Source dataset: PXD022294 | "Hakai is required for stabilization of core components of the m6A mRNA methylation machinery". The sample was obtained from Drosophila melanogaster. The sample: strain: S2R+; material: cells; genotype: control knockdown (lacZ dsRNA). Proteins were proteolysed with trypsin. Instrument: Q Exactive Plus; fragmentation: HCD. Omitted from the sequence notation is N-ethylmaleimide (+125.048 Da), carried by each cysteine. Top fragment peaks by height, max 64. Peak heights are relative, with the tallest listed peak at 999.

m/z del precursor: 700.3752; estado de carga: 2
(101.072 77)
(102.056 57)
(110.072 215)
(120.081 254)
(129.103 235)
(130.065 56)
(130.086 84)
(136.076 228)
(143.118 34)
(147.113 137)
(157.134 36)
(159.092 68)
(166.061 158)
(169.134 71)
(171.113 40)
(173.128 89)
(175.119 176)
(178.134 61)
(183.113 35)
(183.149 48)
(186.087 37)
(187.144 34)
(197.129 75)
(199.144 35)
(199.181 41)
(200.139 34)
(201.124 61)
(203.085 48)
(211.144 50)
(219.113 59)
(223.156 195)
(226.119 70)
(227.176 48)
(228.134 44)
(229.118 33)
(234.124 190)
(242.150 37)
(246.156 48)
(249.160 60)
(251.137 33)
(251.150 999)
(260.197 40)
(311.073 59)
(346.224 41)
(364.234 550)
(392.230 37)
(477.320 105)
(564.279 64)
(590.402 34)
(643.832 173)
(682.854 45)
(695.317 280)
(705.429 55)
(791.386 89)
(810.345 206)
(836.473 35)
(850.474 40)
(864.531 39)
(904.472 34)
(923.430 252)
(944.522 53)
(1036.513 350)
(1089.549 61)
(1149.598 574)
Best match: LHLLLDMPYER 99%
PTMs: none; Molecular formula: C64H102N16O17S; Precursor mass error: +2.1 ppm; Bond coverage: 8 of 10; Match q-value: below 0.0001; Species: Drosophila melanogaster
What each peak is: 175.119 = y1 +R, 564.279 = y4 +PYE, 695.317 = y5 +M, 810.345 = y6 +D, 923.430 = y7 +L, 1036.513 = y8 +L, 1149.598 = y9 +L, 643.832 = y10(2+) +H, 251.150 = b2 +LH, 364.234 = b3 +L, 477.320 = b4 +L, 590.402 = b5 +L, 705.429 = b6 +D, 836.473 = b7 +M, 346.224 = b3-H2O, 223.156 = a2, 199.181 = internal LL-CO, 201.124 = internal LD-CO, 227.176 = internal LL, 229.118 = internal LD, 102.056 = imm. E, 110.072 = imm. H, 136.076 = imm. Y